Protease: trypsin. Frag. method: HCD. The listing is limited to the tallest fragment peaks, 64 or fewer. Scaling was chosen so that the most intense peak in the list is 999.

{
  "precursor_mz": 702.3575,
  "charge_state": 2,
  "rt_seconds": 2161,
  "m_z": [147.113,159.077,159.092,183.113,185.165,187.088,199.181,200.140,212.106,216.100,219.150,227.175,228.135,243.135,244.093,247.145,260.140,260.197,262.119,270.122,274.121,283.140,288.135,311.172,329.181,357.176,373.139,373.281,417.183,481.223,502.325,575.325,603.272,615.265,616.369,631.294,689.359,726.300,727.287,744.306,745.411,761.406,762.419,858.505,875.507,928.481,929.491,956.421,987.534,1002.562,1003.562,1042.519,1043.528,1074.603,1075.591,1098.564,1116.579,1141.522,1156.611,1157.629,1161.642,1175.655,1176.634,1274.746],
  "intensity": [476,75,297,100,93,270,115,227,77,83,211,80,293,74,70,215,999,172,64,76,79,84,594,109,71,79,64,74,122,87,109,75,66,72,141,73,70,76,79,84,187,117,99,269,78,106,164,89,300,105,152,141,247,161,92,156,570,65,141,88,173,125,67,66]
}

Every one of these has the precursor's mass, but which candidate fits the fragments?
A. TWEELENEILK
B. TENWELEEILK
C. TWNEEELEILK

A, sequence TWEELENEILK. Matched b and y ion counts: 11 for A, 4 for B and 6 for C.

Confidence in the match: 99%
Annotation: 147.113 -> y1, 260.197 -> y2, 373.281 -> y3, 502.325 -> y4, 616.369 -> y5, 745.411 -> y6, 858.505 -> y7, 987.534 -> y8, 1116.579 -> y9, 288.135 -> b2, 417.183 -> b3, 1098.564 -> y9-H2O, 270.122 -> b2-H2O, 260.140 -> a2, 199.181 -> int(IL-CO), 216.100 -> int(EN-CO), 227.175 -> int(IL), 243.135 -> int(EL), 244.093 -> int(EN), 357.176 -> int(LEN), 373.139 -> int(ENE), 159.092 -> Imm-W